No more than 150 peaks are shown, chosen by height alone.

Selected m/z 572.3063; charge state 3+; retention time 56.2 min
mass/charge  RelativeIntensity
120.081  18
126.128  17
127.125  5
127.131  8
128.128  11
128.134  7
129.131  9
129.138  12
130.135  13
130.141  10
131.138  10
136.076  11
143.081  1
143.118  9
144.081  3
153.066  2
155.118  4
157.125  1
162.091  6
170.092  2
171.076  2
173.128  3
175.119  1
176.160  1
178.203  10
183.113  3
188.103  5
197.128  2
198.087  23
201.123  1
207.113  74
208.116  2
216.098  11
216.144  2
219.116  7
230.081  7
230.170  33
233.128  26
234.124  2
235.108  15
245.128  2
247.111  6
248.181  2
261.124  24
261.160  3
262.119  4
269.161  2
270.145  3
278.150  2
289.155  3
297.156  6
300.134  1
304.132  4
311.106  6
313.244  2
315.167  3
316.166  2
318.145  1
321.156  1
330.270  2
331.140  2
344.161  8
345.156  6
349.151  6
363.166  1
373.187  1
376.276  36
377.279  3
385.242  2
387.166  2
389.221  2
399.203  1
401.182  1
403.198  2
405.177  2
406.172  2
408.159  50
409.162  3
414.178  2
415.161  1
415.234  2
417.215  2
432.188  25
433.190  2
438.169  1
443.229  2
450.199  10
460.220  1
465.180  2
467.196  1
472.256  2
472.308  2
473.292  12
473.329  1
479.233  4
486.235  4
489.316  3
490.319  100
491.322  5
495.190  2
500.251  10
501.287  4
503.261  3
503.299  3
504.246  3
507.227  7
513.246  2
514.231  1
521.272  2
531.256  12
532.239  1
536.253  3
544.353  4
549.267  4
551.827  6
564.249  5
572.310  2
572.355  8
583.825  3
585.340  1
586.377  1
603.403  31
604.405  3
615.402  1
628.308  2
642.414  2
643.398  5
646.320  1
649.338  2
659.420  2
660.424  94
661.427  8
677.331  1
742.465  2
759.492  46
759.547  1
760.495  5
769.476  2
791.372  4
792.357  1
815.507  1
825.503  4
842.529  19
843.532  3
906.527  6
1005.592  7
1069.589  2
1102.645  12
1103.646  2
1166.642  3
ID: SFNTVPYM(ox)VGINK(tmt), 0.99
PTMs: oxidation on M8 and a TMT 6/10/11-plex tag on K13
Molecular formula: C75[13C]4H124N17[15N]O22S
Precursor mass error: +0.5 ppm
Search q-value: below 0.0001
Species: Mus musculus
Observed mass: 1713.897 Da
Order not fixed by the main ion series: S1-F2
Assignments:
ion	m/z
y1	376.276
y2	490.319
y3	603.403
y4	660.424
y5	759.492
y6	906.527
y7	1069.589
y8	1166.642
y8 2+	583.825
b2	235.108
b3	349.151
b4	450.199
b5	549.267
b6	646.320
y2-H2O	472.308
y2-NH3	473.292
y3-NH3	586.377
y4-H2O	642.414
y4-NH3	643.398
y5-NH3	742.465
y6-CH4SO	842.529
y7-CH4SO	1005.592
y8-CH4SO	1102.645
y8-CH4SO 2+	551.827
b3-H2O	331.140
b4-H2O	432.188
b5-H2O	531.256
b5-NH3	532.239
b6-H2O	628.308
b7-H2O	791.372
b7-NH3	792.357
a2	207.113
a3	321.156
a5	521.272
parent 3+	572.310
internal TV-CO	173.128
internal TV-H2O	183.113
internal NT-CO	188.103
internal VP	197.128
internal NT-H2O	198.087
internal TV	201.123
internal NT	216.098
internal M(ox)V-CO	219.116
internal PY-CO	233.128
internal FN-CO	234.124
internal M(ox)V	247.111
internal PY	261.124
internal FN	262.119
internal NTV-H2O	297.156
internal M(ox)VG	304.132
internal YM(ox)	311.106
internal NTV	315.167
internal FNT-H2O	345.156
internal FNT	363.166
internal PYM(ox)	408.159
internal M(ox)VGI	417.215
internal YM(ox)VG	467.196
internal VPYM(ox)	507.227
internal PYM(ox)VG	564.249
internal PYM(ox)VGI	677.331
F immonium	120.081
Y immonium	136.076
cleaved tag	230.170
reporter	126.128
reporter	127.125
reporter	127.131
reporter	128.128
reporter	128.134
reporter	129.131
reporter	129.138
reporter	130.135
reporter	130.141
reporter	131.138
a2 M+1	208.116
y1 M+1	377.279
internal PYM(ox) M+1	409.162
b4-H2O M+1	433.190
y2 M+1	491.322
y3 M+1	604.405
y4 M+1	661.427
y5 M+1	760.495
y6-CH4SO M+1	843.532
y8-CH4SO M+1	1103.646

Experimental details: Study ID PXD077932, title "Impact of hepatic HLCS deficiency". Biological source: Mus musculus. Sample conditions: run type: fraction series; material: liver; genotype: Hlcs floxed; time: 24 h fasted; tmt mix: eGFP-injected control and iCre-injected Hlcs liver knockout; fraction: 3. Proteins were subjected to digestion with trypsin. The instrument in this experiment was Orbitrap Fusion Lumos; ions were fragmented by HCD.